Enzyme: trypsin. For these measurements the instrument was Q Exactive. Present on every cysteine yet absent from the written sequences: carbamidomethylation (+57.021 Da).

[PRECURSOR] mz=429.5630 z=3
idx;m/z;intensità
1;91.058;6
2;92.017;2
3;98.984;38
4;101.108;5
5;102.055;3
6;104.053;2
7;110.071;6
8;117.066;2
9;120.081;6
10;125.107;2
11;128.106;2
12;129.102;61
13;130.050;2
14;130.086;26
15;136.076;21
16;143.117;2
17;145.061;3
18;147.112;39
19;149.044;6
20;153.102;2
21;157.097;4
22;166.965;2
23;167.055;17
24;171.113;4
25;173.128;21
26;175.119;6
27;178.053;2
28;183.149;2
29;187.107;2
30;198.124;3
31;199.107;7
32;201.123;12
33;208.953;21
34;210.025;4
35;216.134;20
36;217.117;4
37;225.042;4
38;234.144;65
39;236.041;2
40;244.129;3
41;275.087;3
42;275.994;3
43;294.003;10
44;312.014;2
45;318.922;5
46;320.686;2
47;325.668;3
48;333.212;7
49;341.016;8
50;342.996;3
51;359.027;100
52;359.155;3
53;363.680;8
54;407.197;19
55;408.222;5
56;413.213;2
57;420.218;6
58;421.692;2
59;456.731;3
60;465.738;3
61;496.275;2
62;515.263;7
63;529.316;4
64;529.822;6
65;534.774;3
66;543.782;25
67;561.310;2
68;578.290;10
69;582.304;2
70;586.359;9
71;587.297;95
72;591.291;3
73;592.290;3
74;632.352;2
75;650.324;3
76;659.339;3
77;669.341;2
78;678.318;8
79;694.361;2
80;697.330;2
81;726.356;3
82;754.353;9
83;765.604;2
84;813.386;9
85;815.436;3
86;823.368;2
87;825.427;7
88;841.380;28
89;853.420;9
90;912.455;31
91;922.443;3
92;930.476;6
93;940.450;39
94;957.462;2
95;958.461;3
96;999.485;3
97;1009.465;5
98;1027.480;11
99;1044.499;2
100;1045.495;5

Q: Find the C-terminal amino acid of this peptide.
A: Lysine [K].

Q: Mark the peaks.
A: 147.11 [y(1) +K] | 234.14 [y(2) +S] | 333.21 [y(3) +V] | 496.28 [y(4) +Y] | 659.34 [y(5) +Y] | 815.44 [y(6) +R] | 408.22 [y(6)^2] | 465.74 [y(7)^2 +D] | 543.78 [y(9)^2 +GV] | 587.30 [y(10)^2 +S] | 201.12 [b(2) +IS] | 129.10 [y(1)-H2O] | 130.09 [y(1)-NH3] | 216.13 [y(2)-H2O] | 217.12 [y(2)-NH3] | 912.46 [y(7)-H2O] | 456.73 [y(7)-H2O^2] | 534.77 [y(9)-H2O^2] | 578.29 [y(10)-H2O^2] | 173.13 [a(2)] | 117.07 [internal SG-CO] | 145.06 [internal SG] | 157.10 [internal GV] | 187.11 [internal VS] | 244.13 [internal SGV] | 359.16 [internal SGVD] | 582.30 [internal RYYV] | 101.11 [immonium K] | 136.08 [immonium Y]

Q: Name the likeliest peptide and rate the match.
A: ISGVDRYYVSK
Confidence: near certain, 99%
Runners-up: n/a

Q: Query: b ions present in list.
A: b2.

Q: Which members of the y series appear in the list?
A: y1, y2, y3, y4, y5, y6, y7, y9 and y10.